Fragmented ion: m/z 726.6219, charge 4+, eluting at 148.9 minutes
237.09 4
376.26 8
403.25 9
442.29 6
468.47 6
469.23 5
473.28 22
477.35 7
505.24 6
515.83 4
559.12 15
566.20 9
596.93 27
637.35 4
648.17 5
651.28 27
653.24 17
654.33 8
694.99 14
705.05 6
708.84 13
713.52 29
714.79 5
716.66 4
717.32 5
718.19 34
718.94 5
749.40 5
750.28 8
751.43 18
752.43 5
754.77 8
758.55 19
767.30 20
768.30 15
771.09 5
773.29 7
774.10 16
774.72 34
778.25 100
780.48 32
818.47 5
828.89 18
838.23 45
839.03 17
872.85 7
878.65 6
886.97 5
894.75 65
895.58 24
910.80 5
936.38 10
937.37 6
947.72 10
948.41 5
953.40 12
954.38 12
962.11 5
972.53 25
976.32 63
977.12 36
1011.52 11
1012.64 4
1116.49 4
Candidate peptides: {"(+229.16)-NIITHAPNLDNIELYWNSYNNR": "99%"}
Elemental formula: C127[13C]4H196N35[15N]O39; Explained intensity: 29%; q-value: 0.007; Precursor neutral mass: 2902.458 Da; Order not fixed by the main ion series: N1-E13, N20-R22
Explained peaks:
403.25 → y3
566.20 → y4
653.24 → y5
767.30 → y6
953.40 → y7
477.35 → y7++
1116.49 → y8
838.23 → b13++
894.75 → b14++
976.32 → b15++
750.28 → y6-NH3
936.38 → y7-NH3
828.89 → b13-H2O++
937.37 → y7-NH3 M+1

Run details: The sample derives from Homo sapiens. Protease for the digest: trypsin. Fragmentation was carried out by CID, with Orbitrap Fusion as the instrument. Low-resolution MS/MS; allow 0.5 m/z on fragment masses.